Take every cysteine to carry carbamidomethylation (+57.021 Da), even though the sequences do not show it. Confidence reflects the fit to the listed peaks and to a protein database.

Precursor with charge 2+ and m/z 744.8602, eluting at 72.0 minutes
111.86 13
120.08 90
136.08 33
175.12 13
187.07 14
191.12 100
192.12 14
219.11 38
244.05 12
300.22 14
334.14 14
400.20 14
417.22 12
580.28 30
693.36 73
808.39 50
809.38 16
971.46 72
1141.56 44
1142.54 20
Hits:
1. AFEGLYDLYNQR (very strong, 99%)
Mods: none | Error: +0.9 ppm | Explained intensity: 87% | Bond coverage: 8 of 11 | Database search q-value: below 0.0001 | Order taken from the database: A1-F2, G4-L5, N10-Q11
Marked peaks: [(191.12, "a2"), (120.08, "F immonium"), (693.36, "y5"), (971.46, "y7"), (808.39, "y6"), (1141.56, "y9"), (219.11, "b2"), (136.08, "Y immonium"), (580.28, "y4"), (334.14, "internal-FEG"), (400.20, "y3-NH3"), (192.12, "a2 13C"), (175.12, "y1"), (417.22, "y3")]

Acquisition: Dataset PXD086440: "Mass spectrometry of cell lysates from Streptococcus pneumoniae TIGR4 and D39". Species listed for the study: Streptococcus pneumoniae TIGR4 and Streptococcus pneumoniae D39. The sample: strain: D39; genotype: wild type; material: cell lysate; extract: size-exclusion fractions 4-5, >10 kDa, SDS-PAGE band. The proteins had been digested by trypsin. Mass spectrometer: Q Exactive HF.